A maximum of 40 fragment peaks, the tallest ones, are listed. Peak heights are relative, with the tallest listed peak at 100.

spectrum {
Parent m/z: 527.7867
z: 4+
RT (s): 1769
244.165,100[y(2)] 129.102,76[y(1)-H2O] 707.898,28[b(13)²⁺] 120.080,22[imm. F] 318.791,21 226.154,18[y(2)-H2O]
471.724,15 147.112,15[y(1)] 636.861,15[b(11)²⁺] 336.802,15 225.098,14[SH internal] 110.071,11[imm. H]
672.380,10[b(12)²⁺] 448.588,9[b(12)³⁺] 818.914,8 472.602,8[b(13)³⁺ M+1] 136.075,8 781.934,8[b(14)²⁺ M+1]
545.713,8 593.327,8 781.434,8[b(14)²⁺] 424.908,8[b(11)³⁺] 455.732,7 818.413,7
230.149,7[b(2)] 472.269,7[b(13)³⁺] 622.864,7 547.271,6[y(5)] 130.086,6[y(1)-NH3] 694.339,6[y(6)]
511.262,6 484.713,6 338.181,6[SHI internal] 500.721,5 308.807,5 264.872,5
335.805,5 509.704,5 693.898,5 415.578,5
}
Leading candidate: TKSHIEIIRGHAAFTSDPK
ID confidence: 0.90
Runners-up: -
Elemental formula: C93H150N28O28; Intensity explained: 72%; Protein: Glutathione reductase, mitochondrial (GSR, P00390); Stretches of unproven order: T1-K2, S3-H11, T15-D17

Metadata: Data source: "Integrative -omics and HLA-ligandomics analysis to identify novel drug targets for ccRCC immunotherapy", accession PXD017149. The sample analysed here came from Homo sapiens. HLA ligandomics of clear cell renal cell carcinoma tumors, paired non-tumor kidney tissue and benign tissues was used to find tumor-exclusive HLA-presented peptides. These were intersected with ccRCC-enriched pathway genes from transcriptomics to propose immunotherapy targets. Sample conditions: material: tumor tissue; clinical group: clear cell renal cell carcinoma; extract: HLA class II peptides (Tü39 and L243 immunoprecipitation). Enzyme field: none; sample not digested. The instrument was LTQ Orbitrap, and the fragmentation method was HCD.